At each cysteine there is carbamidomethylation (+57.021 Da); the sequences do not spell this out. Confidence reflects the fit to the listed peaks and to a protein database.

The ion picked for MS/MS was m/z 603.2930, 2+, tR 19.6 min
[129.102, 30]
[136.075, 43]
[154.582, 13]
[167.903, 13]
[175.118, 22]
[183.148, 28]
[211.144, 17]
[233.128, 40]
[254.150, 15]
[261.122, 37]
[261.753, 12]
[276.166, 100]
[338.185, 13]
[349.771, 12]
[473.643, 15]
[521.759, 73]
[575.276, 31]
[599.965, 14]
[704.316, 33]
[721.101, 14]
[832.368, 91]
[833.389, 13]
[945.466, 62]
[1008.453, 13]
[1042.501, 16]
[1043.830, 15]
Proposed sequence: YPIQESPDTR
Probability: 99%
Modifications: none | Chemical formula: C52H80N14O19 | Calculated mass: 1204.5724 Da | Explained intensity: 76% | Bond coverage: 7 of 9 | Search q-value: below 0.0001 | Source protein: PID domain-containing protein (CELE_R148.5, H2KZA6) | Residues: 36-45 | Taxon: Caenorhabditis elegans | Order taken from the database: S6-D8
Ion assignments: 175.118 [y1 +R]; 276.166 [y2 +T]; 575.276 [y5 +SPD]; 704.316 [y6 +E]; 832.368 [y7 +Q]; 945.466 [y8 +I]; 1042.501 [y9 +P]; 521.759 [y9++]; 261.122 [b2 +YP]; 233.128 [a2]; 183.148 [internal PI-CO]; 211.144 [internal PI]; 136.075 [imm. Y]

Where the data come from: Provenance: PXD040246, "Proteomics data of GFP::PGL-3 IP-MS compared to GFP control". The material is from Caenorhabditis elegans. Digestion enzyme: trypsin. Note that the data were acquired on Orbitrap Exploris 480 with HCD fragmentation.